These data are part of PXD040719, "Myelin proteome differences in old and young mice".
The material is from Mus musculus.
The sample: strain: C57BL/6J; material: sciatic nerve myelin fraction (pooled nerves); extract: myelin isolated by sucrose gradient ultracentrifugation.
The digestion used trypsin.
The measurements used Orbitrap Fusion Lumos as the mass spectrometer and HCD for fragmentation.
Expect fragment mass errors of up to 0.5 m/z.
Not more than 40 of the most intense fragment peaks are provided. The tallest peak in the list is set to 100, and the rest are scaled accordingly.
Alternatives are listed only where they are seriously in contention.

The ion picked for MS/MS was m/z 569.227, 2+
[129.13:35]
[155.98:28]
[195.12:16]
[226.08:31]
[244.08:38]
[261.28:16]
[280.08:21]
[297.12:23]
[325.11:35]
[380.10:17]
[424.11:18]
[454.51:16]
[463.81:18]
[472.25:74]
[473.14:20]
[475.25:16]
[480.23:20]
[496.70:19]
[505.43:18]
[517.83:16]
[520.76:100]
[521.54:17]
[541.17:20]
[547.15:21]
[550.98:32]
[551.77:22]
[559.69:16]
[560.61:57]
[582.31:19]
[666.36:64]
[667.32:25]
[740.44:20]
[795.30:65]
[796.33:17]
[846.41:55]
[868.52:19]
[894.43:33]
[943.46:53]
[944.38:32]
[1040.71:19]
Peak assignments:
226.08 b2-H2O
244.08 b2
325.11 b3-H2O
472.25 b4
473.14 b4 13C
480.23 y4
560.61 prec-H2O²⁺
666.36 y6
667.32 y6 13C
795.30 y7
796.33 y7 13C
894.43 y8
Match: ENVEGEDCSR (0.90)
Formula: C42H68N14O21S | Share of listed intensity explained: 40% | Cleavages seen: 4 of 9 | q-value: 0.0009 | Protein: Laminin subunit alpha-2 (Lama2, Q60675) | Residues: 486-495 | Organism: Mus musculus | Precursor neutral mass: 1136.439 Da | Order taken from the database: E1-N2, G5-E6, D7-R10